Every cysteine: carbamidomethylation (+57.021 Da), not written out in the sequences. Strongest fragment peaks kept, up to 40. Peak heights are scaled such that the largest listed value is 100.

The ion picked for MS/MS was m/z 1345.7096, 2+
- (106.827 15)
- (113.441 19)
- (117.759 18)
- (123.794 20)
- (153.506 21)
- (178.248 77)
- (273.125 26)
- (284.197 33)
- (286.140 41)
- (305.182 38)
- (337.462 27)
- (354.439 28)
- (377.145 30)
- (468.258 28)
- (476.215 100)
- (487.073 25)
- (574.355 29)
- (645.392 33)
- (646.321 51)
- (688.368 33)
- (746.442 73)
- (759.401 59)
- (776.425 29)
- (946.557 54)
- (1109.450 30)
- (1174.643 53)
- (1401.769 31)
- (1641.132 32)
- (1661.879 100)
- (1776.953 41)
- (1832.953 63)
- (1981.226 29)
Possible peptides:
1. VGEW(kyn)VIAVGNPYNLNNTVTAGIVSAK [0.90]
Mods: oxidation to kynurenine on W4; Formula: C120H192N32O38; Theoretical neutral mass: 2689.4075 Da; Precursor error: -1.1 ppm; Matched intensity: 60%; Cleavages seen: 13 of 25; Observed mass: 2689.405 Da; Residues the ladder does not order: V1-E3, V5-I6, G9-N10, P11-Y12, N13-L14, T17-V18, G21-V23, S24-K26
Labelled peaks: 284.20 int(VIA) | 286.14 b3 | 305.18 y3 | 377.15 int(GEW(kyn)) | 476.22 b4 | 574.36 y6 | 645.39 y7 | 688.37 b6 | 746.44 y8 | 759.40 b7 | 946.56 y10 | 1174.64 y12 | 1401.77 y14 | 1661.88 y16 | 1832.95 y18

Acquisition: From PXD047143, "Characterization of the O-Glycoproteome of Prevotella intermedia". Origin (species): Prevotella intermedia ATCC 25611 = DSM 20706. Sample details: strain: ATCC 25611. For digestion, trypsin was used. The peptides were measured on Orbitrap Fusion Lumos.